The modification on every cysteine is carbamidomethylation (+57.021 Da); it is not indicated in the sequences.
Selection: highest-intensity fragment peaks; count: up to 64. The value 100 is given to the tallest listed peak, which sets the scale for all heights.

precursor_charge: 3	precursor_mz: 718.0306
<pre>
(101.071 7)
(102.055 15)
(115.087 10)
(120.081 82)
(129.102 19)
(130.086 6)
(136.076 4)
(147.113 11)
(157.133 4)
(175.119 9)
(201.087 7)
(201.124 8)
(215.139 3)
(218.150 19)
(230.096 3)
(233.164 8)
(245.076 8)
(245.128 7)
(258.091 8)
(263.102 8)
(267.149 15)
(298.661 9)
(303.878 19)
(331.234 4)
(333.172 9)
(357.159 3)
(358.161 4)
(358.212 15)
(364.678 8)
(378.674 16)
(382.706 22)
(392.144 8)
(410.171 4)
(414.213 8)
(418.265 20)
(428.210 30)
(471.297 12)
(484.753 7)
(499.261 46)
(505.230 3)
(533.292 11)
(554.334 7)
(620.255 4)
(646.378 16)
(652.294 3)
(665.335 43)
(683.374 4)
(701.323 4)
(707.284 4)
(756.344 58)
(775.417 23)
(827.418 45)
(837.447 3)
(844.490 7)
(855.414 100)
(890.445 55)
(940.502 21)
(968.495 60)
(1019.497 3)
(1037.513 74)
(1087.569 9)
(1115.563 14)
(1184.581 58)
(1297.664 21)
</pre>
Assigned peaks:
- imm E, 102.06
- imm F, 120.08
- y1-H2O, 129.10
- y1-NH3, 130.09
- y1, 147.11
- Q(deam)A internal, 201.09
- y2-NH3, 201.12
- y2, 218.15
- PC-CO internal, 230.10
- DE internal, 245.08
- PC internal, 258.09
- FD internal, 263.10
- y5^2, 267.15
- b6^2, 298.66
- y3, 331.23
- PCV internal, 357.16
- DEL internal, 358.16
- b7^2, 378.67
- FDE internal, 392.14
- FFD internal, 410.17
- y4, 418.27
- b8^2, 428.21
- b9^2, 484.75
- b5, 499.26
- FDEL internal, 505.23
- y5, 533.29
- y6, 646.38
- b7, 756.34
- y7, 775.42
- y14^2, 827.42
- b8, 855.41
- y8, 890.45
- a9, 940.50
- b9, 968.50
- y9-H2O, 1019.50
- y9, 1037.51
- a10, 1087.57
- b10, 1115.56
- y10, 1184.58
- y11, 1297.66
First choice: ARQ(deam)AAPCVLFFDELDSIAK (very likely)
Mods: deamidation on Q3; Mass error: +1.4 ppm

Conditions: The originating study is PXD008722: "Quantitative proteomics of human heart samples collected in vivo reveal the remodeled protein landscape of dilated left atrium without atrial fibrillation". This sample is of Homo sapiens origin. Recorded for this sample: material: right atrium biopsy; clinical group: mitral valve regurgitation; fraction: 10. The proteins had been digested by trypsin. Fragment spectra were generated by HCD and measured on Q Exactive.